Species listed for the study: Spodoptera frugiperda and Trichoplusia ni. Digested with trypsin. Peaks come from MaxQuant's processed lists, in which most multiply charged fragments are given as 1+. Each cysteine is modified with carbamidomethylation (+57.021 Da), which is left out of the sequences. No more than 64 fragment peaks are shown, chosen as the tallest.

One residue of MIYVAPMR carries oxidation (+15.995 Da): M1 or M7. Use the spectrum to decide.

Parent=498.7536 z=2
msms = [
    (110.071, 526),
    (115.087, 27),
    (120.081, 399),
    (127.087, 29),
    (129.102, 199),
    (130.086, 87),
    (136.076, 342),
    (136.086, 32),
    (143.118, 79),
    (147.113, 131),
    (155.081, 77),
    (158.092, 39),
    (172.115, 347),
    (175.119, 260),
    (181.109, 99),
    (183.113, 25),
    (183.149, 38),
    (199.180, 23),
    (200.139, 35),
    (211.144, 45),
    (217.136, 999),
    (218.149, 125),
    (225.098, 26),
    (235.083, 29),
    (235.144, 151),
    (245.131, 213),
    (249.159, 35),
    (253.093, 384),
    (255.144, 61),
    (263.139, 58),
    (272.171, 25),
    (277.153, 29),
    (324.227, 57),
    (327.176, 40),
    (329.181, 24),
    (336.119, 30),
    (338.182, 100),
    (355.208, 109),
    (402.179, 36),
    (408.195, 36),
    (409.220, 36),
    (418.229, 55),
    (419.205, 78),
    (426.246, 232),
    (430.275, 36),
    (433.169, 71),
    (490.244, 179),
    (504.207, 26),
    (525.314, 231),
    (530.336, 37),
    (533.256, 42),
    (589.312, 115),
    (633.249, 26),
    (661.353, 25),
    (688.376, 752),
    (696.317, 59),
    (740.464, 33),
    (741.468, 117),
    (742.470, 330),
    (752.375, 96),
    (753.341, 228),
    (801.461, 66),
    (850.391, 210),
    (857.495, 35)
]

M7 carries the modification: MIYVAPM(+15.99)R. Judged by b2 at 245.131, y5 at 589.312 and y6 at 752.375, the fit is to M7 and not to M1.

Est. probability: 98%
Peak identities:
m/z 136.076: immonium Y
m/z 158.092: y1-NH3
m/z 175.119: y1
m/z 217.136: a2
m/z 245.131: b2
m/z 355.208: y3-CH4SO
m/z 402.179: y3-NH3
m/z 408.195: b3
m/z 419.205: y3
m/z 426.246: y4-CH4SO
m/z 490.244: y4
m/z 525.314: y5-CH4SO
m/z 589.312: y5
m/z 688.376: y6-CH4SO
m/z 752.375: y6
m/z 801.461: y7-CH4SO